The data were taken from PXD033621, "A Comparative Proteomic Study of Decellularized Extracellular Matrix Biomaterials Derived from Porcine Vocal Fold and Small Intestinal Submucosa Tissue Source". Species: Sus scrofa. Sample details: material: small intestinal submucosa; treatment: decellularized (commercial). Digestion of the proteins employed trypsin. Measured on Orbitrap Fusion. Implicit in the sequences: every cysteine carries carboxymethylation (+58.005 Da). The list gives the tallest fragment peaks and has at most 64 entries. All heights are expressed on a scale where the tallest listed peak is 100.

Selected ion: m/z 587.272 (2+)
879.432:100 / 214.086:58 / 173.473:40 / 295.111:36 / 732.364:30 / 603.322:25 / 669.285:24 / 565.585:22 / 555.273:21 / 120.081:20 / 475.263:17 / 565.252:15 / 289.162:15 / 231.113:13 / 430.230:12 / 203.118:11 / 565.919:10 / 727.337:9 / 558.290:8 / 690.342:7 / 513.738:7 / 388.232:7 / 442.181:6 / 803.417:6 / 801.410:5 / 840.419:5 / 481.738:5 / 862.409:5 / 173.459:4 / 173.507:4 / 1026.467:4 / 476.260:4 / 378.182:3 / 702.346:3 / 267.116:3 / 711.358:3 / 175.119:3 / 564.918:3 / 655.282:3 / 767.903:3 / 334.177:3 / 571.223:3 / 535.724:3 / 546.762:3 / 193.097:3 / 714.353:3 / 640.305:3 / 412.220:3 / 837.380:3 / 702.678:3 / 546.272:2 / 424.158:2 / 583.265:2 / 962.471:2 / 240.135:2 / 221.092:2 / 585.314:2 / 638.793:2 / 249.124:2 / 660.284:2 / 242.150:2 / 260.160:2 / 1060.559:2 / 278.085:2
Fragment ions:
175.119  y1 +R
289.162  y3 +GG
388.232  y4 +V
475.263  y5 +S
603.322  y6 +Q
732.364  y7 +E
879.432  y8 +F
1026.467  y9 +M[+15.9949]
513.738  y9²⁺
295.111  b2 +FM[+15.9949]
442.181  b3 +F
571.223  b4 +E
585.314  y6-H2O
714.353  y7-H2O
862.409  y8-NH3
962.471  y9-CH4SO
481.738  y9-CH4SO²⁺
231.113  b2-CH4SO
378.182  b3-CH4SO
267.116  a2
555.273  prec-CH4SO²⁺
424.158  int(M[+15.9949]FE)
120.081  imm(F)
Putative peptide: FM[+15.9949]FEQSVGGR - 99%
Modified residues: oxidation on M2
Chemical formula: C51H76N14O16S
Backbone bonds with an ion: 8 of 9
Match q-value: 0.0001
Measured neutral mass: 1172.529 Da
Residues the ladder does not order: none